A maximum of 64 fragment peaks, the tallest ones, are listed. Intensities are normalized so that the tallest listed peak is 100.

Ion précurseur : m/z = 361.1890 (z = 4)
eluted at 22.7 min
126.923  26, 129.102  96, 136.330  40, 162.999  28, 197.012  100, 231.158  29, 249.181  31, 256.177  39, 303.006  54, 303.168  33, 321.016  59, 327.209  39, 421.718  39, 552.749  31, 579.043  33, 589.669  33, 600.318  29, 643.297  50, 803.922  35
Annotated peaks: 256.177 b2, 421.718 y7^2+, 643.297 y5
Putative IDs:
1. RVASGEAKAEHMR (confidence 90%)
Modifications: none
Explained intensity: 16%
Bond coverage: 3 of 12
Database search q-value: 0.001
Measured neutral mass: 1440.727 Da

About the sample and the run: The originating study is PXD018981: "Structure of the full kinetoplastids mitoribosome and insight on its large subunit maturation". The study's record names Leishmania tarentolae and Trypanosoma cruzi cruzi. Proteins were digested with trypsin. The measurements were made on Q Exactive.